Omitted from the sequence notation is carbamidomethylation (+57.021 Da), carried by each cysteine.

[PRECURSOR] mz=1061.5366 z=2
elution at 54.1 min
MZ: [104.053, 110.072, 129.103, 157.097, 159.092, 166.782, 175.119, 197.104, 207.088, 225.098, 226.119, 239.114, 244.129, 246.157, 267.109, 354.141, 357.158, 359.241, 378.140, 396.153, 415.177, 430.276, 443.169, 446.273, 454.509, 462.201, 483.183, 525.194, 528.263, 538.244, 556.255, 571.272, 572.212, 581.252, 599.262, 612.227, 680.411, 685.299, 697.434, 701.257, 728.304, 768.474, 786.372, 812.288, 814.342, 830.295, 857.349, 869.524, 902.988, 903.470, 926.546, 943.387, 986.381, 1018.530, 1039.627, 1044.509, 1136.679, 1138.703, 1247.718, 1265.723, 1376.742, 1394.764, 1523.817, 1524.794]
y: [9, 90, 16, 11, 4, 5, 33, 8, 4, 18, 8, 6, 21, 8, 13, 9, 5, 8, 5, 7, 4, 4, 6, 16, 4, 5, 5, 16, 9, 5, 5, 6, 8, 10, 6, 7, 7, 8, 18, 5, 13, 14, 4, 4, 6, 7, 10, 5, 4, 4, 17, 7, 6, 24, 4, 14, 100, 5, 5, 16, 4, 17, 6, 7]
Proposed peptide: (carb)-ISMSHEEEPLGTAGPLALAR 0.99
Elemental formula: C90H148N26O31S | Theoretical neutral mass: 2121.0525 Da | Error: +2.9 ppm | Bonds covered: 16 of 19 | Protein: Mannose-1-phosphate guanylyltransferase catalytic subunit beta (GMPPB, Q9Y5P6) | Protein positions: 75-94 | Neutral mass: 2121.059 Da
Peak annotations:
175.12 y1
246.16 y2
359.24 y3
430.28 y4
697.43 y7
768.47 y8
869.52 y9
926.55 y10
1039.63 y11
1136.68 y12
1265.72 y13
1394.76 y14
1523.82 y15
157.10 b1
244.13 b2
462.20 b4
599.26 b5
728.30 b6
857.35 b7
986.38 b8
680.41 y7-NH3
1247.72 y13-H2O
226.12 b2-H2O
357.16 b3-H2O
581.25 b5-H2O
129.10 a1
197.10 int. SH-CO
207.09 int. SH-H2O
225.10 int. SH
239.11 int. HE-CO
267.11 int. HE
354.14 int. SHE
378.14 int. HEE-H2O
396.15 int. HEE
443.17 int. SMSH
483.18 int. SHEE
525.19 int. HEEE
104.05 immonium M
110.07 immonium H

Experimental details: Taxonomy: Homo sapiens. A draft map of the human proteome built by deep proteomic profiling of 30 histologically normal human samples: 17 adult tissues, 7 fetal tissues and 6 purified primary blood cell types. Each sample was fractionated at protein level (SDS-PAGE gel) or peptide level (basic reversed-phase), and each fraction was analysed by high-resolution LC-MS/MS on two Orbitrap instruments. Conditions of this sample: clinical group: histologically normal; time: adult; material: monocytes; extract: basic reversed-phase peptide fractionation; method: basic reversed-phase fractionation, LTQ Orbitrap Velos; fraction: 13. Digest: trypsin. The technique used to fragment the peptides was HCD.